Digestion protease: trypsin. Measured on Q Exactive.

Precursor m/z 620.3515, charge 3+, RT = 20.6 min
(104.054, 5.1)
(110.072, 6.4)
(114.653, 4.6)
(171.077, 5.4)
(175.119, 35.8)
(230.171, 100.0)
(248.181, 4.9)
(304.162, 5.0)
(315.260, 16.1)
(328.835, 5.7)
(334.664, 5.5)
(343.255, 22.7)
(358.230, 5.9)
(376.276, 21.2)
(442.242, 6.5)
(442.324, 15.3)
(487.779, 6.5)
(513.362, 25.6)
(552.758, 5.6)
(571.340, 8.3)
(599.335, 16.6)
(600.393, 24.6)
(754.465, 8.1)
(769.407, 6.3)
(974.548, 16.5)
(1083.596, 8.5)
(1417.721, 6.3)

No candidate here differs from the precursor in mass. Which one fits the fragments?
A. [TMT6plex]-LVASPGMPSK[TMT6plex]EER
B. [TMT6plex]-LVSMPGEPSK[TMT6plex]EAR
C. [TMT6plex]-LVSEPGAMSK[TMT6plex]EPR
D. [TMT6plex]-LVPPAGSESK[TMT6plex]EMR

The answer is [TMT6plex]-LVASPGMPSK[TMT6plex]EER, option A.

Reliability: 99%
Assignments: imm M at 104.054, y1 at 175.119, intact tag at 230.171, y2 at 304.162, a1 at 315.260, b1 at 343.255, b2 at 442.324, y6++ at 487.779, b3 at 513.362, b4 at 600.393, b6 at 754.465, y6 at 974.548, y11 at 1417.721